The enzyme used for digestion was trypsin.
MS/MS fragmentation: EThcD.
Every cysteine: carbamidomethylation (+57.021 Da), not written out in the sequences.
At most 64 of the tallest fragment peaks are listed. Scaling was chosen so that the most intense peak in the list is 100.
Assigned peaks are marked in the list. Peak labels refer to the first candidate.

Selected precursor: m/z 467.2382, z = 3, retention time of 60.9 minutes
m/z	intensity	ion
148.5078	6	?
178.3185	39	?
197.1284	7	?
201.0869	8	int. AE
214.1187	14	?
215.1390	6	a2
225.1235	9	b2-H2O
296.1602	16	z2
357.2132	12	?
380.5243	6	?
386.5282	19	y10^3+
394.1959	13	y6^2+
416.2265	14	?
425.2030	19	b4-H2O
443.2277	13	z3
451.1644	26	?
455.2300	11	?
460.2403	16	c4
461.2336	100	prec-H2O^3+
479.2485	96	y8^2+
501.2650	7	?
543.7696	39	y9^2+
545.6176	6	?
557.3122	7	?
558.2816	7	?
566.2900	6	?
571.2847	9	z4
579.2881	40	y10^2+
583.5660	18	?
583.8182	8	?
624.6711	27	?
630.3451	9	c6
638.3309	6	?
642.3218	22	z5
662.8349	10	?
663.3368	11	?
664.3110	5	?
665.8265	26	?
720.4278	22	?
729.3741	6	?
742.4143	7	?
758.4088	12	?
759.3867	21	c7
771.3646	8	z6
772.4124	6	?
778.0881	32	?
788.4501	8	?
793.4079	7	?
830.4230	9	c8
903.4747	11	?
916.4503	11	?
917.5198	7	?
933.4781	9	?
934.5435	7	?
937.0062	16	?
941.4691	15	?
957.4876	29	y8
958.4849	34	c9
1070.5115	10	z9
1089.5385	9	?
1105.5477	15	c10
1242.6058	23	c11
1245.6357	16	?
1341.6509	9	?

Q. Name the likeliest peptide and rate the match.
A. ELAEGIEAQFHR
Probability: 0.99
Also possible: n/a